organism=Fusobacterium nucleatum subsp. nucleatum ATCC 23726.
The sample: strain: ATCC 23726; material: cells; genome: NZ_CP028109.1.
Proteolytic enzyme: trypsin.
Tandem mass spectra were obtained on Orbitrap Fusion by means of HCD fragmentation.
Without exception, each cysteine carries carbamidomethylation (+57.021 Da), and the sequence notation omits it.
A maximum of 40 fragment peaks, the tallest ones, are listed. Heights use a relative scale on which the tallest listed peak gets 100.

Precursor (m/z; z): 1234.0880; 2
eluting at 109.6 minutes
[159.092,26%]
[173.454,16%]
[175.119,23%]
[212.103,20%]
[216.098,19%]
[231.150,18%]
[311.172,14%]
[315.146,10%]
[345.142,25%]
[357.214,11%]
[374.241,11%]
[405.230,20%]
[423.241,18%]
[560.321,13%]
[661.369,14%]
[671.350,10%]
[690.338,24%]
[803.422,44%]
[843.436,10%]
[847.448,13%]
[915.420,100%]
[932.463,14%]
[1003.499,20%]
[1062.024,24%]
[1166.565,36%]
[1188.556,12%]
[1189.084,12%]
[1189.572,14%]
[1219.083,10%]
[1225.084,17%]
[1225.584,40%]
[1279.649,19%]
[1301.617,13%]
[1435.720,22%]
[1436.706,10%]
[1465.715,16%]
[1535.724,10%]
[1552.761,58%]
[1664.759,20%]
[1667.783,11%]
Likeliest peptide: SQELGREDSWIYAEIGQCLGR
Match probability: 99%
Formula: C105H163N31O36S | Calculated monoisotopic mass: 2466.1598 Da | Error: +0.7 ppm | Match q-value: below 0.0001 | Measured neutral mass: 2466.161 Da | Order not fixed by the main ion series: S1-Q2, L4-R6, S9-W10, G16-G20
Fragment assignments: y1+ 175.12; y6+ 690.34; y7+ 803.42; y8+ 932.46; y9+ 1003.50; y10+ 1166.57; y11+ 1279.65; y13+ 1552.76; y14+ 1667.78; y18++ 1062.02; b2+ 216.10; b3+ 345.14; b6+ 671.35; b8+ 915.42; b11+ 1301.62; b13+ 1535.72; b14+ 1664.76; precursor-H2O++ 1225.08; precursor-NH3++ 1225.58; immonium W 159.09